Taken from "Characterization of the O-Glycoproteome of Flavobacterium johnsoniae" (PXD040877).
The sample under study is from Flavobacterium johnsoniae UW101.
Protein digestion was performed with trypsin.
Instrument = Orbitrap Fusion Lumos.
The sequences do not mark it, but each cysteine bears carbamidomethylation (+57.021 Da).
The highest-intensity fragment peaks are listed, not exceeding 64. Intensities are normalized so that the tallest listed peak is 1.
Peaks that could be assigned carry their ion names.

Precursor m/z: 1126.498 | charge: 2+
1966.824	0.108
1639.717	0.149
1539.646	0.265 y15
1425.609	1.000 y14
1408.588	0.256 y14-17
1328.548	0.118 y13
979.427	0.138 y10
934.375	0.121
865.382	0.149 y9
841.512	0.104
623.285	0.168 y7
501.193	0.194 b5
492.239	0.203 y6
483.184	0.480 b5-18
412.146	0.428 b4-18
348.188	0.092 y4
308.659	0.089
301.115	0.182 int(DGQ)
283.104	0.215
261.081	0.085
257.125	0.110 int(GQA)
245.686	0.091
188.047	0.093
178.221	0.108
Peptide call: EDGQAIVNPGYENNQMSGGSGK (0.90)
Mods: none; Formula: C91H142N28O37S; Theoretical neutral mass: 2250.9811 Da; Matched intensity: 76%; Cleavages seen: 9 of 21; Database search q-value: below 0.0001; Source protein: YD repeat protein (Fjoh_0606, A5FMC0); Species: Flavobacterium johnsoniae; Precursor neutral mass: 2250.981 Da